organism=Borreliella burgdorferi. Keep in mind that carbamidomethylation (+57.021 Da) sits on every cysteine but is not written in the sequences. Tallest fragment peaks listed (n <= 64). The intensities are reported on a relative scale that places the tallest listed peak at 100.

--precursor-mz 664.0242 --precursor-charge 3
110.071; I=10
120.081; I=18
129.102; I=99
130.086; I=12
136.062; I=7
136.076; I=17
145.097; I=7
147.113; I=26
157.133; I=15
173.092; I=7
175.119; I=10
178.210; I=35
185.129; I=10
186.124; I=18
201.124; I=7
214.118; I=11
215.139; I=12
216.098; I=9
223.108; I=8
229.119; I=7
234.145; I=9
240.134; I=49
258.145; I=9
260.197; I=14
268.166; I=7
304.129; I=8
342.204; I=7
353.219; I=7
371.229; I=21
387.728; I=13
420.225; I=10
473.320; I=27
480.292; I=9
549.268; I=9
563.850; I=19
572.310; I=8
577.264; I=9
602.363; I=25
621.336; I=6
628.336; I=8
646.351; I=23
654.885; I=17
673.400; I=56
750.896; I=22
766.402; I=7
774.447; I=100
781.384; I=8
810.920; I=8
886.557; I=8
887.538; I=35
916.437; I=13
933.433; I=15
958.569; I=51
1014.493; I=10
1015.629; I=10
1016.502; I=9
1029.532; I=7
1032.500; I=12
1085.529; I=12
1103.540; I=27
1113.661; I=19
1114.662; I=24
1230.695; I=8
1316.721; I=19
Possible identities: {"EKITW[+15.9949]SDGVAITAEGIRK": "99%"}
Elemental formula: C87H144N24O29; Calculated monoisotopic mass: 1989.0531 Da; Precursor error: -1.2 ppm; Bond coverage: 12 of 17; Observed mass: 1989.051 Da
Peak annotations:
m/z 129.10: y1-H2O
m/z 130.09: y1-NH3
m/z 145.10: TA-CO internal
m/z 147.11: y1
m/z 157.13: AI-CO internal
m/z 173.09: TA internal
m/z 185.13: AI internal
m/z 215.14: IT internal
m/z 240.13: b2-H2O
m/z 258.15: b2
m/z 304.13: TW[+15.9949] internal
m/z 353.22: b3-H2O
m/z 371.23: b3
m/z 387.73: y7++
m/z 473.32: y4
m/z 602.36: y5
m/z 673.40: y6
m/z 750.90: y14-H2O++
m/z 774.45: y7
m/z 887.54: y8
m/z 933.43: b8
m/z 958.57: y9
m/z 1014.49: b9-H2O
m/z 1032.50: b9
m/z 1085.53: b10-H2O
m/z 1103.54: b10
m/z 1114.66: y11
m/z 1316.72: y13